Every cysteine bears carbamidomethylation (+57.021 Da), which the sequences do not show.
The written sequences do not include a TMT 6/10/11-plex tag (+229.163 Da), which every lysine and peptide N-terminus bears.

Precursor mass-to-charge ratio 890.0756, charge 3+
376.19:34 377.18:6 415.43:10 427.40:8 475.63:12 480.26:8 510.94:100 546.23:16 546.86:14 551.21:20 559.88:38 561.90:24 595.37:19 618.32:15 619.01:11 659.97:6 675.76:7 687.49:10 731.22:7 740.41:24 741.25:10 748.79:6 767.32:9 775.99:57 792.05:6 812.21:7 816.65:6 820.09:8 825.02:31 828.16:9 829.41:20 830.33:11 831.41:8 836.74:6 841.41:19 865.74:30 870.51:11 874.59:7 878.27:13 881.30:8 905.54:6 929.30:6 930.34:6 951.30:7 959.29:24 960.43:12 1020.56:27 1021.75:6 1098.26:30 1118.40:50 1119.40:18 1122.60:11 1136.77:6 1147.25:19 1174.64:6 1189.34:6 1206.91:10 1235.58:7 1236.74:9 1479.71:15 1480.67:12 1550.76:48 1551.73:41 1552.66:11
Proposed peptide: YSAPPDVYLDEAPS[Phospho]S[Phospho]PDVK
Assignment confidence: 99%
Modifications: phosphorylation on S14 and phosphorylation on S15; Chemical formula: C108[13C]8H178N22[15N]2O43P2; Intensity explained: 68%; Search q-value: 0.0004; Protein match: Serine/threonine-protein kinase WNK2 (WNK2, Q9Y3S1); Location: 1804-1822; Observed mass: 2667.205 Da; Residues whose order the peaks leave open: Y1-S2, P4-V7, P13-S15, P16-V18
Fragment ions: y1 = 376.19, y1 isotope = 377.18, b2 = 480.26, y7-H3PO4++ or y6++ = 510.94, y8-H3PO4++ = 546.23, b3 = 551.21, y7++ = 559.88, b8++ = 561.90, y8++ = 595.37, b9++ = 618.32, y9++ = 659.97, b10++ = 675.76, y4 = 687.49, b11-H2O++ = 731.22, b11++ = 740.41, b12-H2O++ or b12-NH3++ = 767.32, b12++ = 775.99, b7 = 959.29, b7 isotope = 960.43, y7-H3PO4 = 1020.56, y7-H3PO4 isotope = 1021.75, b18-H3PO4++ = 1098.26, y7 = 1118.40, y7 isotope = 1119.40, b8 = 1122.60, b18++ = 1147.25, y8 = 1189.34, b9 = 1235.58, b11 = 1479.71, b11 isotope = 1480.67, b12 = 1550.76, b12 isotope = 1551.73

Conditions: Origin (species): Homo sapiens. Digestion: trypsin. Data were collected with CID fragmentation on Orbitrap Fusion Lumos. MS2 resolution: low (0.5 m/z tolerance).